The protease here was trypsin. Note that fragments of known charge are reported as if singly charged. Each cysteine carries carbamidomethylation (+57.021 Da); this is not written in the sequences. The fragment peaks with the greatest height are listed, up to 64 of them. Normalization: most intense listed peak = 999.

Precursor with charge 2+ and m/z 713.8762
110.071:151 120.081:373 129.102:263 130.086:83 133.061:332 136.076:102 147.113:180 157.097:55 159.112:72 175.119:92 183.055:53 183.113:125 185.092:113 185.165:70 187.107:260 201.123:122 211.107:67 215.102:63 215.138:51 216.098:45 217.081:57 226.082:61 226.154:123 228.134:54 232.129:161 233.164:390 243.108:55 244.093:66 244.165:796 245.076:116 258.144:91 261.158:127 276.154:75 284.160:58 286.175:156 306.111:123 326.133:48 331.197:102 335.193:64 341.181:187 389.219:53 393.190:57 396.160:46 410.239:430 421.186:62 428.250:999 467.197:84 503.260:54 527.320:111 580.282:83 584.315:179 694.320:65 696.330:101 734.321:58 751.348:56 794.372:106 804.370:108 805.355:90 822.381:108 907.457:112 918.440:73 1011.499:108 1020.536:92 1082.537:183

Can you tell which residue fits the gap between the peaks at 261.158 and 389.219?
That is a gap of 128.061, so it matches glutamine (Q) (residue mass 128.059).

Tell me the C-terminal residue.
Asparagine, N.

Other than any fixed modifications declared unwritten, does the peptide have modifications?
No.

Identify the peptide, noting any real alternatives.
  FIQNLSGHNAIVN, probability 99%

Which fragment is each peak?
immonium H (110.071); immonium F (120.081); y1 (133.061); y2-NH3 (215.102); y2 (232.129); a2 (233.164); internal LSG (258.144); b2 (261.158); b3 (389.219); internal SGHN (396.160); b4 (503.260); y8-NH3 (794.372); y9-NH3 (907.457); b9 (1011.499); b10 (1082.537)

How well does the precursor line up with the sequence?
Taking 713.8755 as the calculated m/z, the error equals +1.0 ppm.

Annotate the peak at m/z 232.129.
m/z: 232.129 | Ion: y2 | Description: the last 2 residues (VN), charge 1+

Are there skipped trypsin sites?
Missed sites: 0.